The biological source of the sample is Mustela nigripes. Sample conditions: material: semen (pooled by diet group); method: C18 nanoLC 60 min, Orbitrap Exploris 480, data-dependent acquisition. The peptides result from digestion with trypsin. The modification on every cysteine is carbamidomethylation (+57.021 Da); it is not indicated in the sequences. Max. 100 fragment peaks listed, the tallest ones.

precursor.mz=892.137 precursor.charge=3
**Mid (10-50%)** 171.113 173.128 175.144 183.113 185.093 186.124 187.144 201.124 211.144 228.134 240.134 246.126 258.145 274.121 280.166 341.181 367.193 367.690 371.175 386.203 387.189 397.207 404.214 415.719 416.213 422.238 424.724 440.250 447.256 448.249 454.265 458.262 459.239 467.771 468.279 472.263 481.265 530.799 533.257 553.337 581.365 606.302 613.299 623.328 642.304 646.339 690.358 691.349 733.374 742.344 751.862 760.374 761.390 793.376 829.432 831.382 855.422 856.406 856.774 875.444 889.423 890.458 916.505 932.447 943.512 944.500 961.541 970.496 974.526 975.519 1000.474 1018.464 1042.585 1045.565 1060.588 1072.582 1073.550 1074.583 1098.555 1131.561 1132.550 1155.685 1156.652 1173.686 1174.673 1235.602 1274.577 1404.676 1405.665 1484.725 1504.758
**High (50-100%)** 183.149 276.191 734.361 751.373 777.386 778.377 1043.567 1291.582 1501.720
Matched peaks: 404.214 = y3, 533.257 = y4, 646.339 = y5, 760.374 = y6, 889.423 = y7, 1018.464 = y8, 1131.561 = y9, 1291.582 = y10, 1404.676 = y11, 1501.720 = y12, 751.373 = y12++, 623.328 = b5, 424.724 = b7++, 481.265 = b8++, 1060.588 = b9, 530.799 = b9++, 1173.686 = b10, 258.145 = y2-H2O, 386.203 = y3-H2O, 387.189 = y3-NH3, 459.239 = b4-NH3, 606.302 = b5-NH3, 733.374 = b6-H2O, 734.361 = b6-NH3, 367.193 = b6-H2O++, 367.690 = b6-NH3++, 415.719 = b7-H2O++, 416.213 = b7-NH3++, 943.512 = b8-H2O, 944.500 = b8-NH3, 472.263 = b8-H2O++, 1042.585 = b9-H2O, 1043.567 = b9-NH3, 1156.652 = b10-NH3, 183.149 = int. PL-CO, 211.144 = int. PL, 228.134 = int. NL, 246.126 = int. IC-CO, 274.121 = int. IC, 371.175 = int. PIC, 613.299 = int. PICLE, 742.344 = int. PICLEE
Potential peptides:
#1 QPLHFQPLVLPICLEENLEQEK	99%
Mods: only the fixed ones | Matched intensity: 54% | Backbone bonds with an ion: 14 of 21 | From protein: Polyserase-2-like (LOC123393969, A0A8U0SJC7) | Observed mass: 2673.389 Da